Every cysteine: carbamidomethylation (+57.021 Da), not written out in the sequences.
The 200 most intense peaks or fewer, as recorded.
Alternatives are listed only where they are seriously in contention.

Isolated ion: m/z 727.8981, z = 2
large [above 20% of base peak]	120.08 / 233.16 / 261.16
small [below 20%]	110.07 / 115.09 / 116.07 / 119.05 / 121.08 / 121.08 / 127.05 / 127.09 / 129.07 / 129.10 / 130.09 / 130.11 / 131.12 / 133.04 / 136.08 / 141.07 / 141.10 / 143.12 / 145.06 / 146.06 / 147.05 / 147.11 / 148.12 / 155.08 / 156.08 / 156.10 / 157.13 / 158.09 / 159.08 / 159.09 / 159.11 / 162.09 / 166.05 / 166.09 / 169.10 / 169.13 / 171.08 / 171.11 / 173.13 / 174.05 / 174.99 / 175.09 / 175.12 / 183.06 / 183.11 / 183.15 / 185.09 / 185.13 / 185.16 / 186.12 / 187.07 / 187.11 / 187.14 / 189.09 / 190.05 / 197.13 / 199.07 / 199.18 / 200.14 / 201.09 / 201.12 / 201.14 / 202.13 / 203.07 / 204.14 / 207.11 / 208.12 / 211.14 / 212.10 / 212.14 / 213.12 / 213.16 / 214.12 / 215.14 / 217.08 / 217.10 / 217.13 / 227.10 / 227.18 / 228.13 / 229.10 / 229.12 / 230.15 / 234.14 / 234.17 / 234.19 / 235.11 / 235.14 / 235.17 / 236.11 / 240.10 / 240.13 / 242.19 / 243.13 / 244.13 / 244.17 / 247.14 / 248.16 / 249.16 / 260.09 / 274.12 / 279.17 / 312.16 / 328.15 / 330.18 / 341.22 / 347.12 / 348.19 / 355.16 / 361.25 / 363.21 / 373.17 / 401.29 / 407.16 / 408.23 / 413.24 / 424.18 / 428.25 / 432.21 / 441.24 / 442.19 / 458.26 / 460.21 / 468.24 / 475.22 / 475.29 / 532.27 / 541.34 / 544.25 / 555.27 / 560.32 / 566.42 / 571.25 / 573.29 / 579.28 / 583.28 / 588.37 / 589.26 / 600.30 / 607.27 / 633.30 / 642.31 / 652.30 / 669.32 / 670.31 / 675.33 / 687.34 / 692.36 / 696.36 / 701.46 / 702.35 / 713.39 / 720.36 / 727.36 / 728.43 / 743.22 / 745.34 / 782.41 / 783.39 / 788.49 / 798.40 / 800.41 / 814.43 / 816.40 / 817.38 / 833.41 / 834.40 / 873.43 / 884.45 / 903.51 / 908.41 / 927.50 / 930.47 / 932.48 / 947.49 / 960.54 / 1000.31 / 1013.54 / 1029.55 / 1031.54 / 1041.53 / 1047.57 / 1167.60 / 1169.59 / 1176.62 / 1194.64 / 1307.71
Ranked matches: {"FLFSGDSLLNITK": "secure, 99%"}
Mods: none
Chemical formula: C68H107N15O20
Theoretical neutral mass: 1453.7817 Da
Precursor error: -0.0 ppm
Backbone bonds with an ion: 12 of 12
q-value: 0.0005
Fragment annotation: 147.11 is y1, 248.16 is y2, 361.25 is y3, 475.29 is y4, 588.37 is y5, 701.46 is y6, 788.49 is y7, 903.51 is y8, 960.54 is y9, 1047.57 is y10, 1194.64 is y11, 1307.71 is y12, 261.16 is b2, 408.23 is b3, 129.10 is y1-18, 130.09 is y1-17, 230.15 is y2-18, 458.26 is y4-17, 1029.55 is y10-18, 1176.62 is y11-18, 233.16 is a2, 127.05 is internal SG-18, 145.06 is internal SG, 173.13 is internal SL-28, 183.11 is internal SL-18, 187.14 is internal IT-28, 197.13 is internal IT-18, 199.18 is internal LL-28, 200.14 is internal LN-28, 201.12 is internal SL, 203.07 is internal DS, 207.11 is internal FS-28, 215.14 is internal IT, 217.10 is internal FS-18, 227.18 is internal LL, 228.13 is internal LN, 235.11 is internal FS, 260.09 is internal SGD, 330.18 is internal LFS-18, 341.22 is internal LLN, 347.12 is internal SGDS, 348.19 is internal LFS, 373.17 is internal GDSL, 407.16 is internal FSGD, 428.25 is internal SLLN, 120.08 is F immonium, 121.08 is F immonium 13C, 130.11 is y1-18 13C, 148.12 is y1 13C, 201.14 is internal LN-28 13C, 202.13 is internal SL 13C, 208.12 is internal FS-28 13C, 234.17 is a2 13C, 236.11 is internal FS 13C, 249.16 is y2 13C

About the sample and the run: The study's record names Spodoptera frugiperda and Trichoplusia ni. Conditions of this sample: strain: Sf21; material: cells; extract: tryptic peptides, high pH reversed-phase prefractionated; method: MaxQuant Andromeda peak list, HCD FTMS. The protease here was trypsin. Processing: isotope clusters collapsed and converted to charge 1; other peaks left as measured.